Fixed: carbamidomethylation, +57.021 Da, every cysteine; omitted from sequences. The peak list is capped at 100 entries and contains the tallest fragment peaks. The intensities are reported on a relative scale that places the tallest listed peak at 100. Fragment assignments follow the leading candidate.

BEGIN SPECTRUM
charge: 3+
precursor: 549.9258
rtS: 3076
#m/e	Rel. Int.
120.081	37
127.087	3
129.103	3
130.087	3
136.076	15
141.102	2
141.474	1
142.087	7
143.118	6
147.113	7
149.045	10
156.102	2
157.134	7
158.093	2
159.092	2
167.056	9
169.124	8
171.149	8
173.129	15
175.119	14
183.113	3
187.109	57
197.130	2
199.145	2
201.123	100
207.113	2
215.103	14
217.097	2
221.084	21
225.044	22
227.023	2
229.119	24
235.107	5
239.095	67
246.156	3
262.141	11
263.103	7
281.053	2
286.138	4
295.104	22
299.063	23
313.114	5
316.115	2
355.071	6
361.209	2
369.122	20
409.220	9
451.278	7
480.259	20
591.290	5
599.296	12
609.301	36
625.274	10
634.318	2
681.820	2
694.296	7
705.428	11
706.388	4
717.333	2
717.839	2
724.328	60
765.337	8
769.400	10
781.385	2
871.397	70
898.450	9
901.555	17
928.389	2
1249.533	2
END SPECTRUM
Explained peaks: 120.08 immonium F; 129.10 y1-H2O; 130.09 y1-NH3; 147.11 y1; 159.09 immonium W; 187.11 a2; 215.10 b2; 262.14 y2; 286.14 b3; 361.21 y3; 625.27 y10^2; 634.32 y5; 681.82 y11^2; 717.33 y12^2; 717.84 y12^2 13C; 781.39 y6; 1249.53 y10
Sequences that fit:
  DVAIGCNHFSWVDK: 99%
Mods: only the fixed ones | Theoretical neutral mass: 1646.7511 Da | Precursor error: +2.7 ppm | Explained intensity: 18% | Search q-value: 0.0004 | Protein: PRC-barrel domain-containing protein (BruAb1_1649, Q57BL5) | Protein positions: 102-115 | Protein's organism: Brucella abortus | Neutral mass: 1646.756 Da

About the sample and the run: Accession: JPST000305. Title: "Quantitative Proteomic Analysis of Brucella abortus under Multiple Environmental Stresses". The specimen is from Brucella abortus. Conditions of this sample: strain: 104-M; material: cells. Protease: trypsin. The peptides were measured on Q Exactive.